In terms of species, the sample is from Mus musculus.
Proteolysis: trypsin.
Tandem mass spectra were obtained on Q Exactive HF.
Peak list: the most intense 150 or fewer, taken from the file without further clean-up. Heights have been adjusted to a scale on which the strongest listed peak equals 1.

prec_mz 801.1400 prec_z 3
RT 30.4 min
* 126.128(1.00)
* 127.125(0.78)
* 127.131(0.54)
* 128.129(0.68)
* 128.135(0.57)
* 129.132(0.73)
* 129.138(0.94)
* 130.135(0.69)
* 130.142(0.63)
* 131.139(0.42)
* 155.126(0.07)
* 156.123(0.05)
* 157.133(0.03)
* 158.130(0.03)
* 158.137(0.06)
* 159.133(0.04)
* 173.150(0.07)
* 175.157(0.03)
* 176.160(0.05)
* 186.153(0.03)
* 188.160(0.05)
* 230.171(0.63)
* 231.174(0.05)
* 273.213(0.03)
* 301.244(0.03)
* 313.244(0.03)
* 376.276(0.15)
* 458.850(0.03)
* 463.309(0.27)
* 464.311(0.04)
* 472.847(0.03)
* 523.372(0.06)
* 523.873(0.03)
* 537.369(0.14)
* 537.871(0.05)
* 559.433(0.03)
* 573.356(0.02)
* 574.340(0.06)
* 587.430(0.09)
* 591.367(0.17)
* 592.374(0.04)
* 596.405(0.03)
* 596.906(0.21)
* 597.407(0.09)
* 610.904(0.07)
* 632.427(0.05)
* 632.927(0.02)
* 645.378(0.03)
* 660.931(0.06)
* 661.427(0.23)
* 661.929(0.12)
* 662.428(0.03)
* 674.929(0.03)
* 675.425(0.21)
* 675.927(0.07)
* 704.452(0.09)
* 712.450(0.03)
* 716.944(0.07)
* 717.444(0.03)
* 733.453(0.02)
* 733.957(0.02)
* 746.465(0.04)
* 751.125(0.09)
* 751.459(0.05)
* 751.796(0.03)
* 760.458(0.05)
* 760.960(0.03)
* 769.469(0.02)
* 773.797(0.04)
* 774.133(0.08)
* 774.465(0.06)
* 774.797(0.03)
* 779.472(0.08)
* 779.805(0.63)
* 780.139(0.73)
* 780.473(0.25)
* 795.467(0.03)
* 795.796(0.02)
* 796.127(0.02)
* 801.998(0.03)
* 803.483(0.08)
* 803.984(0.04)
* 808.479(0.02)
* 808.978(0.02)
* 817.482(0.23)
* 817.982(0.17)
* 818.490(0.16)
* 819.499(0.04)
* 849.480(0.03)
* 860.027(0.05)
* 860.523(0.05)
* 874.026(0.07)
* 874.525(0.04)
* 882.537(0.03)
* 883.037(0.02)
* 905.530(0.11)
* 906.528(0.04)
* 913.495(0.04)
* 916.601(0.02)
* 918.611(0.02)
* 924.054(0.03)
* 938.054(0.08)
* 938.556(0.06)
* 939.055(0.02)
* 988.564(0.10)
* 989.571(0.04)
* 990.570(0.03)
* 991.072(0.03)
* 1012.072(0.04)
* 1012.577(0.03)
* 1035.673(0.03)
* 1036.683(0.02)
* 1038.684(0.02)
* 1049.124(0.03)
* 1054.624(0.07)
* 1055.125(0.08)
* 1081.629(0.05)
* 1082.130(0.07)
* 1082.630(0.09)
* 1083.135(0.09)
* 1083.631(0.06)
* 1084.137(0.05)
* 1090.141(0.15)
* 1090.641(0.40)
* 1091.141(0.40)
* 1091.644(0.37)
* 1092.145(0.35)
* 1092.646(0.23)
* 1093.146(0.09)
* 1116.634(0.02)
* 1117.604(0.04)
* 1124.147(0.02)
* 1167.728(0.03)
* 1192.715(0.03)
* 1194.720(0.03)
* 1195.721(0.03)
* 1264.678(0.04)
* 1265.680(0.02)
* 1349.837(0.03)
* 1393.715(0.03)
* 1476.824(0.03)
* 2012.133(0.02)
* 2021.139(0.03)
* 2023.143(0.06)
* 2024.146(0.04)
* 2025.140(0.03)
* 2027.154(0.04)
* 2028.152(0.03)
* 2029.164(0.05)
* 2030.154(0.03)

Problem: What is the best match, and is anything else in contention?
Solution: (tmt)-K(tmt)K(tmt)EFEM(ox)SNLQSK(tmt)
How sure: 0.99
Other possibilities: none

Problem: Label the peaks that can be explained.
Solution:
- y1, 376.276
- y2, 463.309
- y3, 591.367
- y4, 704.452
- y6, 905.530
- b1, 587.430
- b2^2, 472.847
- b3^2, 537.369
- b4^2, 610.904
- b5, 1349.837
- b5^2, 675.425
- b8^2, 849.480
- y3-H2O, 573.356
- y3-NH3, 574.340
- y7-CH4SO, 988.564
- y8-CH4SO, 1117.604
- y9-CH4SO, 1264.678
- y10-CH4SO, 1393.715
- a1, 559.433
- precursor-CH4SO^3, 779.805
- precursor-NH3^3, 795.467
- whole tag, 230.171
- tag reporter, 126.128
- tag reporter, 127.125
- tag reporter, 127.131
- tag reporter, 128.129
- tag reporter, 128.135
- tag reporter, 129.132
- tag reporter, 129.138
- tag reporter, 130.135
- tag reporter, 130.142
- tag reporter, 131.139
- whole tag iso1, 231.174
- y2 iso1, 464.311
- b3^2 iso1, 537.871
- y3 iso1, 592.374
- b5^2 iso1, 675.927
- precursor-CH4SO^3 iso1, 780.139
- precursor-CH4SO^3 iso2, 780.473
- precursor-NH3^3 iso1, 795.796
- precursor-NH3^3 iso2, 796.127
- y6 iso1, 906.528
- y7-CH4SO iso1, 989.571
- y7-CH4SO iso2, 990.570
- y9-CH4SO iso1, 1265.680

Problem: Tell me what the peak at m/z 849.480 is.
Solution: m/z 849.480, ion b8^2, the first 8 residues (KKEFEMSN), charge 2+.